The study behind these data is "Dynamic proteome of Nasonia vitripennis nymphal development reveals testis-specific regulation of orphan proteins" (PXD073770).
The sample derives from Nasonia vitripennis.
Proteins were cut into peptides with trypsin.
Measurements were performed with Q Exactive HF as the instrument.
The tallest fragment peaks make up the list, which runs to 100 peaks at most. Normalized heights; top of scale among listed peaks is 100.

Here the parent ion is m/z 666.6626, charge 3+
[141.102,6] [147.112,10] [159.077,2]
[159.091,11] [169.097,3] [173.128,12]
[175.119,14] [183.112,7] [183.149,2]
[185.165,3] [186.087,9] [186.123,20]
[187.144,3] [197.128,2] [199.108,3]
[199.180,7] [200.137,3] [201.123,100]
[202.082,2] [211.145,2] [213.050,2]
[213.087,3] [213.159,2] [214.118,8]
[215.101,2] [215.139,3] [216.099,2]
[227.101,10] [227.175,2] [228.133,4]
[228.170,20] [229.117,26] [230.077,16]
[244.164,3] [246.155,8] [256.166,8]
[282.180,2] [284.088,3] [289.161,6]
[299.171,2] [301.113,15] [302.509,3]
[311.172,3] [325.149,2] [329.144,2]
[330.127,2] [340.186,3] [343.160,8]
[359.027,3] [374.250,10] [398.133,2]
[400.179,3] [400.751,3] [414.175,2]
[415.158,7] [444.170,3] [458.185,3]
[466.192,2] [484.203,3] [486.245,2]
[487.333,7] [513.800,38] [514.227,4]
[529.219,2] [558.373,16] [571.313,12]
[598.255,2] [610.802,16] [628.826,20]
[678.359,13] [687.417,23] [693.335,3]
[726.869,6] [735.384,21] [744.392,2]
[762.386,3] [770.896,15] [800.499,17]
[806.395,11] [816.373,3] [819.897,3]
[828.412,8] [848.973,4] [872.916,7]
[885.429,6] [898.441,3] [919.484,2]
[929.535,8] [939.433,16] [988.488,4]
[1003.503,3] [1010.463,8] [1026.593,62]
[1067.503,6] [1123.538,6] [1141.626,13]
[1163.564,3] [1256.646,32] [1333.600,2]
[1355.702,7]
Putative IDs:
1. DLNDANVDDPELEAIKAR, probability 0.99
Molecular formula: C83H136N24O33 | Calculated mass: 1996.9702 Da | Intensity explained: 71% | Bonds covered: 16 of 17 | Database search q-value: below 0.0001 | Measured neutral mass: 1996.966 Da
Fragment ions: {"175.119": "y1 +R", "246.155": "y2 +A", "374.250": "y3 +K", "487.333": "y4 +I", "558.373": "y5 +A", "687.417": "y6 +E", "800.499": "y7 +L", "400.751": "y7++", "929.535": "y8 +E", "1026.593": "y9 +P", "513.800": "y9++", "1141.626": "y10 +D", "571.313": "y10++", "1256.646": "y11 +D", "628.826": "y11++", "1355.702": "y12 +V", "678.359": "y12++", "735.384": "y13++ +N", "770.896": "y14++ +A", "828.412": "y15++ +D", "885.429": "y16++ +N", "229.117": "b2 +DL", "343.160": "b3 +N", "458.185": "b4 +D", "529.219": "b5 +A", "726.869": "y13-NH3++", "762.386": "y14-NH3++", "819.897": "y15-NH3++", "325.149": "b3-H2O", "201.123": "a2", "186.087": "AN internal", "186.123": "NV-CO internal", "199.108": "PE-CO internal", "200.137": "KA internal", "202.082": "ND-CO internal", "213.087": "DP internal", "214.118": "NV internal", "215.101": "VD internal", "227.101": "PE internal", "228.133": "LN internal", "230.077": "ND internal", "301.113": "NDA internal", "329.144": "NVD internal", "330.127": "VDD internal", "340.186": "PEL internal", "400.179": "DANV internal", "415.158": "NDAN internal", "444.170": "NVDD internal"}